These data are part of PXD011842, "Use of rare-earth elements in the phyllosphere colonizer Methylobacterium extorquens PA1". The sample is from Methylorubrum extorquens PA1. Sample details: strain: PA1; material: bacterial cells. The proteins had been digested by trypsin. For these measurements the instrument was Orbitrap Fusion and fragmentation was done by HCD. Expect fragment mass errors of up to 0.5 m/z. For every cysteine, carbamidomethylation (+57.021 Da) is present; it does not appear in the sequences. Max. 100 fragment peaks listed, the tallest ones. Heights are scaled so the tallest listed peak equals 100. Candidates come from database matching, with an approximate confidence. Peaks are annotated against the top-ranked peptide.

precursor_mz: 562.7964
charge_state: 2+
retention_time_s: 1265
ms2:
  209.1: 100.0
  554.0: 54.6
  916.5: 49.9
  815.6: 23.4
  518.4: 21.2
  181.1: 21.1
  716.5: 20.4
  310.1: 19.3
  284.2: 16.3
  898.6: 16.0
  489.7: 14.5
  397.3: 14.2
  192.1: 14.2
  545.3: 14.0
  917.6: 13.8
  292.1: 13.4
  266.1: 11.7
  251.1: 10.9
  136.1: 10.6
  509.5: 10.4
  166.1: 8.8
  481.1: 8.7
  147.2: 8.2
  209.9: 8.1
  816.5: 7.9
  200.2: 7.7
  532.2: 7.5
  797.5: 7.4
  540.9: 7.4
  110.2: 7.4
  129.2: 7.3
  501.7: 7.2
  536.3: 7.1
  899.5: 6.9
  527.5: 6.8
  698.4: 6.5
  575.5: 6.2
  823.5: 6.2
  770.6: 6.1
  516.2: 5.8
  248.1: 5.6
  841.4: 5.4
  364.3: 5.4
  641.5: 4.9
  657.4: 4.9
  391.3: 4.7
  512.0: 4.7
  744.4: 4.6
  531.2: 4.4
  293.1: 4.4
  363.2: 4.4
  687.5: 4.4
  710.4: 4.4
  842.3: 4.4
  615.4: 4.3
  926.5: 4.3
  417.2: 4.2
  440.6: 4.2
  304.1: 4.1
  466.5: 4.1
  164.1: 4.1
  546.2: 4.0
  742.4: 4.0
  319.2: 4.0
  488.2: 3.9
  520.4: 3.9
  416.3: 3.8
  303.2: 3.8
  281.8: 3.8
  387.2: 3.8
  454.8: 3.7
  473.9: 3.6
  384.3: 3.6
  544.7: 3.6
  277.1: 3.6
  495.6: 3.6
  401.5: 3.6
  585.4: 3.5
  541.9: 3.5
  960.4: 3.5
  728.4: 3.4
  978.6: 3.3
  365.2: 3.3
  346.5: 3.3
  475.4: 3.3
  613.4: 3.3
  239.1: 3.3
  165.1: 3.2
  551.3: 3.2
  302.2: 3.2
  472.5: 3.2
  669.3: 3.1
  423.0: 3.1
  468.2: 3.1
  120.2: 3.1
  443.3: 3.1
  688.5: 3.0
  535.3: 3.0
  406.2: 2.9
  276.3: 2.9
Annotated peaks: y1 +K 147.2, y2 +H 284.2, y3 +L 397.3, y6 +GFD 716.5, y7 +V 815.6, y8 +T 916.5, b2 +AH 209.1, b3 +T 310.1, b6 +VGF 613.4, b7 +D 728.4, b8 +L 841.4, b9++ +H 489.7, y1-H2O 129.2, y6-H2O 698.4, y7-H2O 797.5, y8-H2O 898.6, y9-H2O++ 518.4, b2-NH3 192.1, b3-H2O 292.1, b7-H2O 710.4, b8-H2O 823.5, a2 181.1, precursor-H2O++ 554.0, imm(H) 110.2, y7 isotope 816.5, y8 isotope 917.6
Potential peptides: {"AHTVGFDLHK": 0.99}
Modified residues: none | Chemical formula: C51H77N15O14 | Monoisotopic mass: 1123.5774 Da | Intensity explained: 57% | Protein's organism: Methylorubrum extorquens